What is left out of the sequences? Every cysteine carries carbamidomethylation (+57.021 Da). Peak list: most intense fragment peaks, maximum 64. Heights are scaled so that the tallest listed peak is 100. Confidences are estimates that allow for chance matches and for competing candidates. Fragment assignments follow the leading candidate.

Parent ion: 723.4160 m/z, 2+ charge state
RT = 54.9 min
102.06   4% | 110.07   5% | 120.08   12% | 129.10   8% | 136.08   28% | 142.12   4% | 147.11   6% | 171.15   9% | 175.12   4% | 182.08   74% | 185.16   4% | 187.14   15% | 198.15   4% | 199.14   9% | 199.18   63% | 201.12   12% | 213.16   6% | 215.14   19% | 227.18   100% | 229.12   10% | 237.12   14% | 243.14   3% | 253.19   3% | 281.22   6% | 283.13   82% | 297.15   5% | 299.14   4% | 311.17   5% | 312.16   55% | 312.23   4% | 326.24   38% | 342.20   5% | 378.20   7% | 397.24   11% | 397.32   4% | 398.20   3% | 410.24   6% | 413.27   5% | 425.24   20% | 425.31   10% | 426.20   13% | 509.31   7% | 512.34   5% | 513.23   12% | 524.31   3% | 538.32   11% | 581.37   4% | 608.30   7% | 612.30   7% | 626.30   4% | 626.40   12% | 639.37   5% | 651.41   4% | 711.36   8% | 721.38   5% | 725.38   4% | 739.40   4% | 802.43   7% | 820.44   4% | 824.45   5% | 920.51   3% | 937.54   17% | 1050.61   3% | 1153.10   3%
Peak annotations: 227.18 is b(2)+, 283.13 is y(2)+, 182.08 is y(1)+, 199.18 is a(2)+, 312.16 is int. PVD, 326.24 is b(3)+, 136.08 is Y immonium, 425.24 is int. PVDI, 215.14 is int. LT, 937.54 is b(9)+, 187.14 is int. LT-CO, 426.20 is int. NPVD, 201.12 is int. DI-CO, 538.32 is int. PVDIL, 229.12 is int. DI, 425.31 is b(4)+, 171.15 is int. VV-CO, 199.14 is int. VV, 378.20 is y(3)-H2O+, 802.43 is y(7)-H2O+, 213.16 is int. LV, 342.20 is int. DIL, 512.34 is b(5)+, 639.37 is int. PVDILT, 311.17 is int. NPV, 185.16 is int. LV-CO, 312.23 is int. LVV, 299.14 is int. SNP, 397.32 is a(4)+, 820.44 is y(7)+, 920.51 is b(9)-NH3+, 398.20 is int. VSNP, 1050.61 is b(10)+
Top hit: LLVVSNPVDILTY
Probability: 50%
Could also be: IIVVSNPVDILTY (prob. 50%)
The sequence fits with Ile and with Leu.
Precursor neutral mass: 1444.817 Da

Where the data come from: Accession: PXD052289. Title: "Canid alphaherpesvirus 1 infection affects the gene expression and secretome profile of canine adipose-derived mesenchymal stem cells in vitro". The sample was sourced from Canis lupus familiaris. Sample details: material: secretome (conditioned medium) of adipose-derived mesenchymal stem cells; medium: DMEM low glucose. The proteins underwent trypsin digestion. The instrument in this experiment was Q Exactive Plus.